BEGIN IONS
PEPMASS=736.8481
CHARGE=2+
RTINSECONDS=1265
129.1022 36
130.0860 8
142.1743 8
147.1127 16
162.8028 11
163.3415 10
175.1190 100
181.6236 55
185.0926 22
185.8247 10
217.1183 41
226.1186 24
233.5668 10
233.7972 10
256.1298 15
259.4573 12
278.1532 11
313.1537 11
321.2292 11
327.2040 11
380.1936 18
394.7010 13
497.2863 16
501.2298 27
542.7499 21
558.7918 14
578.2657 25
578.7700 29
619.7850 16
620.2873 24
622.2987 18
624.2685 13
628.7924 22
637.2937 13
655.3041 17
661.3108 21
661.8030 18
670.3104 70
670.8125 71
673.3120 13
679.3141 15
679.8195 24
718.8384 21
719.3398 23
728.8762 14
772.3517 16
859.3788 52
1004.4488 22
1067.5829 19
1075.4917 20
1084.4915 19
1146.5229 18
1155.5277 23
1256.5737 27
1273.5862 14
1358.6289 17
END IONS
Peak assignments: 217.1183 is y2, 501.2298 is b4, 542.7499 is b10++, 578.2657 is b11++, 578.7700 is b11++ iso1, 619.7850 is b12-H2O++, 620.2873 is b12-H2O++ iso1, 628.7924 is b12++, 670.3104 is b13-H2O++, 670.8125 is b13-H2O++ iso1, 679.3141 is b13++, 679.8195 is b13++ iso1, 772.3517 is b7, 859.3788 is b8, 1084.4915 is b10, 1155.5277 is b11, 1256.5737 is b12
Peptide: KQEDPSSSPQATTP - near certain, 99%
PTMs: none | Molecular formula: C60H97N17O26 | Theoretical neutral mass: 1471.6791 Da | Backbone bonds with an ion: 7 of 13 | Protein match: Thiamine transporter 1 (Slc19a2, A0A8C2MPP1) | Protein positions: 484-497 | Taxon: Cricetulus griseus | Neutral mass: 1471.682 Da

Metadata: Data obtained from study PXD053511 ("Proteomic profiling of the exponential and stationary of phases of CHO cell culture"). The sample comes from Cricetulus griseus. Sample details: strain: CHO-K1GS (non-antibody producing); material: cell pellet; medium: CD FortiCHO with 4 mM L-glutamine; treatment: cycloheximide before harvest; dose: 100 µg/ml for 5 min; time: 96 h (exponential phase). Protease for the digest: trypsin. MS/MS on Orbitrap Eclipse, fragmentation by HCD.